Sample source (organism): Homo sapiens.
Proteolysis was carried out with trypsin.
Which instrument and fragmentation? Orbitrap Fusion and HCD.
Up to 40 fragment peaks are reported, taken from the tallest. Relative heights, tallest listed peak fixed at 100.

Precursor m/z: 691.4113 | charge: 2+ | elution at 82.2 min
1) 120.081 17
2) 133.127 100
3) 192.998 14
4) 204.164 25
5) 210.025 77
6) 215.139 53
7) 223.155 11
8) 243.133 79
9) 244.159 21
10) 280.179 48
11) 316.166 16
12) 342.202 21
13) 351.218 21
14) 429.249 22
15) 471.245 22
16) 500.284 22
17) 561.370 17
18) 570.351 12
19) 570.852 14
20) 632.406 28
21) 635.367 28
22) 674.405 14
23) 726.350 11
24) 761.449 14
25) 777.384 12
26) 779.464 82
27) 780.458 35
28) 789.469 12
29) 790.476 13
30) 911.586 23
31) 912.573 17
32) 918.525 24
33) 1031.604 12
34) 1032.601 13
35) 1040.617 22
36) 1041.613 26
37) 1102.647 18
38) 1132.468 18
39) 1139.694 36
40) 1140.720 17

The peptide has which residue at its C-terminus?
The residue is glutamate (E).

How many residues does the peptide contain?
It has 12 residues.

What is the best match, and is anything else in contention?
IEVEK[Label:2H(4)]PFAIAK[Label:2H(4)]E - 0.99

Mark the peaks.
280.179 y2; 351.218 y3; 779.464 y7; 911.586 y8; 1040.617 y9; 1139.694 y10; 570.351 y10(2+); 243.133 b2; 342.202 b3; 471.245 b4; 918.525 b8; 1031.604 b9; 1102.647 b10; 761.449 y7-H2O; 215.139 a2; 204.164 internal AK[Label:2H(4)]; 316.166 internal PFA; 429.249 internal PFAI; 500.284 internal PFAIA; 632.406 internal PFAIAK[Label:2H(4)]; 120.081 Imm-F; 570.852 y10(2+) M+1; 1032.601 b9 M+1; 1041.613 y9 M+1